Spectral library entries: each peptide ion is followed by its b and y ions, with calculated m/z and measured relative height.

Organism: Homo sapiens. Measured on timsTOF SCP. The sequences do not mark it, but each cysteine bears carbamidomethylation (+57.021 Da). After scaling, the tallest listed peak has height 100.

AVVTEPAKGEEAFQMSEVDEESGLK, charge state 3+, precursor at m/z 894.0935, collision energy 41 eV
1) 270.1812 ... 57 b3
2) 317.2183 ... 57 y3
3) 371.2289 ... 23 b4
4) 404.2504 ... 27 y4
5) 500.2715 ... 53 b5
6) 533.2930 ... 40 y5
7) 556.2852 ... 82 b11++
8) 591.8037 ... 65 b12++
9) 612.2767 ... 33 y11++
10) 662.3356 ... 13 y6
11) 665.3379 ... 47 b13++
12) 676.3059 ... 58 y12++
13) 729.3672 ... 40 b14++
14) 749.8401 ... 64 y13++
15) 777.3625 ... 100 y7
16) 794.8875 ... 35 b15++
17) 796.4564 ... 35 b8
18) 838.4034 ... 50 b16++
19) 876.4309 ... 49 y8
20) 902.9247 ... 48 b17++
21) 982.5204 ... 51 b10
22) 1005.4735 ... 91 y9
23) 1074.4937 ... 28 b20++
24) 1091.0044 ... 49 y20++
25) 1092.5055 ... 46 y10
26) 1111.5630 ... 53 b11
27) 1182.6001 ... 29 b12
28) 1206.0496 ... 40 y22++
29) 1223.5460 ... 30 y11
30) 1329.6685 ... 16 b13

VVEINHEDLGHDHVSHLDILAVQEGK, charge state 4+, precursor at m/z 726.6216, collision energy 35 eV
1) 328.1867 ... 99 b3
2) 560.3038 ... 69 y5
3) 631.3409 ... 80 y6
4) 655.3591 ... 58 y12++
5) 679.8204 ... 100 b12++
6) 692.3726 ... 58 b6
7) 744.4250 ... 33 y7
8) 899.4658 ... 78 y16++
9) 972.5360 ... 33 y9

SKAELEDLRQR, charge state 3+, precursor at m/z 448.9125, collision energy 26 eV
1) 286.6850 ... 86 y4++
2) 287.1714 ... 26 b3
3) 408.7198 ... 29 y6++
4) 416.2140 ... 5 b4
5) 459.2787 ... 36 y3
6) 465.2618 ... 35 y7++
7) 529.2980 ... 18 b5
8) 529.7831 ... 37 y8++
9) 565.3016 ... 100 y9++
10) 572.3627 ... 13 y4
11) 687.3896 ... 19 y5
12) 773.3676 ... 3 b7
13) 929.5163 ... 22 y7

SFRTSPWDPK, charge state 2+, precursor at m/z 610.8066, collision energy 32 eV
1) 235.1077 ... 100 b2
2) 244.1656 ... 91 y2
3) 359.1925 ... 49 y3
4) 579.2885 ... 71 b5
5) 862.4206 ... 72 b7
6) 977.4476 ... 66 b8
7) 986.5054 ... 33 y8

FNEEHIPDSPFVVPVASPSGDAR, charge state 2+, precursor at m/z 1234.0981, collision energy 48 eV
1) 602.2892 ... 56 y6
2) 657.2627 ... 43 b5
3) 689.3213 ... 100 y7
4) 770.3468 ... 68 b6
5) 956.4796 ... 29 y10
6) 982.4265 ... 22 b8
7) 1055.5480 ... 41 y11
8) 1398.7375 ... 35 y14
9) 1485.7697 ... 21 y15

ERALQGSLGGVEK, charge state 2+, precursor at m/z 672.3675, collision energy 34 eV
1) 276.1554 ... 62 y2
2) 357.1881 ... 71 b3
3) 375.2238 ... 100 y3
4) 432.2453 ... 46 y4
5) 470.2722 ... 79 b4
6) 489.2668 ... 24 y5
7) 598.3307 ... 54 b5
8) 602.3508 ... 50 y6
9) 655.3522 ... 8 b6
10) 689.3828 ... 51 y7
11) 742.3842 ... 44 b7
12) 746.4043 ... 76 y8
13) 855.4683 ... 60 b8
14) 874.4629 ... 49 y9
15) 912.4897 ... 35 b9
16) 969.5112 ... 36 b10
17) 1058.5841 ... 79 y11
18) 1068.5796 ... 11 b11
19) 1197.6222 ... 36 b12